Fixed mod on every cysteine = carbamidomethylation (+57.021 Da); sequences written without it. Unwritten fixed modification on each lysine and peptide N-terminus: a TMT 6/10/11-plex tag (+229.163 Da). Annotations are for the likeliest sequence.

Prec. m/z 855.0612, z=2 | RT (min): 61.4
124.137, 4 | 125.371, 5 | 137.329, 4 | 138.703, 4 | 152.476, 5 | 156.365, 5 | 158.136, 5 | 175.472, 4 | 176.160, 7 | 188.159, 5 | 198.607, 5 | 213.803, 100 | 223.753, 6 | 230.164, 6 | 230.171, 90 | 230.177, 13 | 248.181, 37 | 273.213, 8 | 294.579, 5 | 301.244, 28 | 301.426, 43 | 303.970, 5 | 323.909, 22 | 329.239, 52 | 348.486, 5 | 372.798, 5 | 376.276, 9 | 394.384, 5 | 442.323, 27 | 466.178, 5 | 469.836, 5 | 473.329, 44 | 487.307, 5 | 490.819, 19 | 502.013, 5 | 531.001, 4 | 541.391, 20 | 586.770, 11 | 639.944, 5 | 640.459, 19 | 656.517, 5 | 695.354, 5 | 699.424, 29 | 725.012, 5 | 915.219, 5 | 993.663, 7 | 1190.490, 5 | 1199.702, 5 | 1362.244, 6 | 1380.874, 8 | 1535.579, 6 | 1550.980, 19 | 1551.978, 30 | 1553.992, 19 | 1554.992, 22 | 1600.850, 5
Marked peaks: [(376.276, "y1 +K"), (473.329, "y2 +P"), (699.424, "y4 +PE"), (1380.874, "y10"), (329.239, "b1 +V"), (442.323, "b2 +I"), (541.391, "b3 +V"), (640.459, "b4 +V"), (993.663, "b7-NH3"), (301.244, "a1"), (230.171, "intact tag")]
Candidate peptides: {"VIVVTIRPEPK": 0.99}
PTMs: only the fixed ones; Molecular formula: C74[13C]8H143N17[15N]2O19; Error: +3.6 ppm; Share of listed intensity explained: 40%; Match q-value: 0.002; Taxon: Mus musculus; Observed mass: 1708.108 Da

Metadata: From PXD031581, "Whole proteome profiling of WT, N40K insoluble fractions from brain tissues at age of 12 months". This one is from Mus musculus. Sample details: run type: fraction series; material: hippocampus; time: 12 months of age; extract: RIPA-insoluble fraction (8 M urea, 2% SDS); tmt mix: wild type and N40K transgenic; fraction: 34. Proteins were proteolysed with trypsin. MS/MS on Q Exactive HF, fragmentation by HCD.